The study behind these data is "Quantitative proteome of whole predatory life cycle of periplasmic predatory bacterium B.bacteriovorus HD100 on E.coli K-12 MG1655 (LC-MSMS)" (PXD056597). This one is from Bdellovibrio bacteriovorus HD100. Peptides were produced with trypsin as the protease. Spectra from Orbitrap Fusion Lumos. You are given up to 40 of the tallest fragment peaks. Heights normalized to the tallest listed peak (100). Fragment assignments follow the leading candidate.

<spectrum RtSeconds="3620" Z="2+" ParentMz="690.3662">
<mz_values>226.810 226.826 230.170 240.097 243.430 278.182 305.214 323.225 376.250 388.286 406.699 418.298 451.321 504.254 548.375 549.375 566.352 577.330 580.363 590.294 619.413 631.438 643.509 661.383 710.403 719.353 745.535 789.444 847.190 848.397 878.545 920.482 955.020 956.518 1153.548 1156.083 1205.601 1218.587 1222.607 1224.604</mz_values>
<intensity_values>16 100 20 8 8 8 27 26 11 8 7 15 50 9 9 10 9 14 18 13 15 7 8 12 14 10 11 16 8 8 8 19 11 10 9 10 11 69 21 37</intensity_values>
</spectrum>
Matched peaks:
305.214 → intact tag
920.482 → b5
789.444 → b4
661.383 → b3
1205.601 → b8
719.353 → y6
848.397 → y7
Top candidate: (+304.21)-NLEQMVADR
Estimated confidence: 90%
Theoretical neutral mass: 1378.7199 Da
Bonds covered: 5 of 8
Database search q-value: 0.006
Observed mass: 1378.718 Da